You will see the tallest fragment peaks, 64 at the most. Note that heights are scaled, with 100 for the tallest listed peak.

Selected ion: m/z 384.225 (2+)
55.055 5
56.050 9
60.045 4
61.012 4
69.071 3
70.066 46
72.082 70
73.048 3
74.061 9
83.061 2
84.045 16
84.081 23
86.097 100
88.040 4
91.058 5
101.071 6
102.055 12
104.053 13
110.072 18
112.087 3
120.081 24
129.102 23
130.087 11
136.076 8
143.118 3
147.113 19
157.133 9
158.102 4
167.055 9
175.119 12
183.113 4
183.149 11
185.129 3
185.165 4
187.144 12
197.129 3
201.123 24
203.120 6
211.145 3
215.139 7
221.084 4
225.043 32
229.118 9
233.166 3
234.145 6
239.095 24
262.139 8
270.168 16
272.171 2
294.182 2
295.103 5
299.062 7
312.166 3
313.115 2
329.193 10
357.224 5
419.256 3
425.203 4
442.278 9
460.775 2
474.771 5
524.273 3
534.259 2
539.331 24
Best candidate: VEPLGPR, strong
Modified residues: none; Chemical formula: C34H58N10O10; Monoisotopic mass: 766.4337 Da; Intensity explained: 50%; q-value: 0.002; Residues whose order the peaks leave open: V1-E2
Peak assignments: immonium P at 70.066, immonium V at 72.082, immonium E-H2O at 84.045, immonium L/I at 86.097, immonium E at 102.055, immonium R-NH3 at 112.087, y1 at 175.119, int(PL-CO) at 183.149, a2 at 201.123, int(PL) at 211.145, b2 at 229.118, y5++ at 270.168, y2 at 272.171, y3-NH3 at 312.166, y3 at 329.193, y4 at 442.278, y5 at 539.331

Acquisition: Proteins were digested with trypsin. Spectra were acquired by HCD fragmentation.